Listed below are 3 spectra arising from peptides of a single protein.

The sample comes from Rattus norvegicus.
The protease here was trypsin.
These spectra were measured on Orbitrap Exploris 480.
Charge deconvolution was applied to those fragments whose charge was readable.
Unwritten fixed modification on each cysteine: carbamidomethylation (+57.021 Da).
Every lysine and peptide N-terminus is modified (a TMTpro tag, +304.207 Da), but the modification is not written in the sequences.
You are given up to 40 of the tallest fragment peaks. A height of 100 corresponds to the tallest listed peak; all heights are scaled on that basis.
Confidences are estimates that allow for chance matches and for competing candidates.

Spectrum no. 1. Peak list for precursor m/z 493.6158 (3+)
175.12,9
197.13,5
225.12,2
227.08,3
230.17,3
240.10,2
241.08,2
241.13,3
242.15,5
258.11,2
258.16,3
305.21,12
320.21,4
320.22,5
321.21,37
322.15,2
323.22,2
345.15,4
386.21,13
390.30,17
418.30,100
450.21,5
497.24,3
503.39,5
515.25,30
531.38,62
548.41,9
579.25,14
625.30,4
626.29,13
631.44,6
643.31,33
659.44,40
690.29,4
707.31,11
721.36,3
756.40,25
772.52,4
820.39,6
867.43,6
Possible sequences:
1) LLQLQEQM(ox)R, probability 99%
Fragment ions:
m/z 175.12: y1
m/z 322.15: y2
m/z 450.21: y3
m/z 579.25: y4
m/z 707.31: y5
m/z 820.39: y6
m/z 418.30: b1
m/z 531.38: b2
m/z 659.44: b3
m/z 772.52: b4
m/z 258.16: y2-CH4SO
m/z 386.21: y3-CH4SO
m/z 515.25: y4-CH4SO
m/z 643.31: y5-CH4SO
m/z 690.29: y5-NH3
m/z 345.15: y5-H2O++
m/z 756.40: y6-CH4SO
m/z 390.30: a1
m/z 503.39: a2
m/z 631.44: a3
m/z 240.10: internal QE-H2O
m/z 242.15: internal LQ
m/z 258.11: internal QE
m/z 305.21: intact tag

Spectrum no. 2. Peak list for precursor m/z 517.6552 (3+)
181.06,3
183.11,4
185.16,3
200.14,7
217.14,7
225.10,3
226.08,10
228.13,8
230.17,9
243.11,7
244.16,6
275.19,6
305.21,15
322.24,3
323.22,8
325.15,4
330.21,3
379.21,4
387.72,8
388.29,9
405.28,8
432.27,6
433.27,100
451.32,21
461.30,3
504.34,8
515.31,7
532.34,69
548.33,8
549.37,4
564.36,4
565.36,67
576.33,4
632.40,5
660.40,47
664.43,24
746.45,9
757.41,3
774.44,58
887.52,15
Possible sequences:
1) QVQNLVNK, probability 99%
Fragment ions:
m/z 451.32: y1
m/z 565.36: y2
m/z 664.43: y3
m/z 433.27: b1
m/z 532.34: b2
m/z 660.40: b3
m/z 774.44: b4
m/z 887.52: b5
m/z 548.33: y2-NH3
m/z 515.31: b2-NH3
m/z 757.41: b4-NH3
m/z 405.28: a1
m/z 504.34: a2
m/z 632.40: a3
m/z 746.45: a4
m/z 200.14: internal VQ-CO
m/z 228.13: internal VQ
m/z 243.11: internal QN
m/z 305.21: intact tag

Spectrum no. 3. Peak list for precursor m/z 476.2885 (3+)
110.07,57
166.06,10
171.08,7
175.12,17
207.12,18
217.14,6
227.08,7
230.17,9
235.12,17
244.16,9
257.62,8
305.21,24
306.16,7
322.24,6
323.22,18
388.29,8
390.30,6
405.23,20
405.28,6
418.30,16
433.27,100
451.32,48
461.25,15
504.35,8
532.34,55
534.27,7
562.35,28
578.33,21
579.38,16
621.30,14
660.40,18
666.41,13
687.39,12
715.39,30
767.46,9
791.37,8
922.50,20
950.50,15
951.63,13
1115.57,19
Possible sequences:
1) QVQTSQK, probability 99%
Fragment ions:
m/z 451.32: y1
m/z 579.38: y2
m/z 666.41: y3
m/z 767.46: y4
m/z 433.27: b1
m/z 532.34: b2
m/z 660.40: b3
m/z 562.35: y2-NH3
m/z 405.28: a1
m/z 504.35: a2
m/z 305.21: intact tag

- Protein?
  Desmoplakin (Dsp, F1LMV6).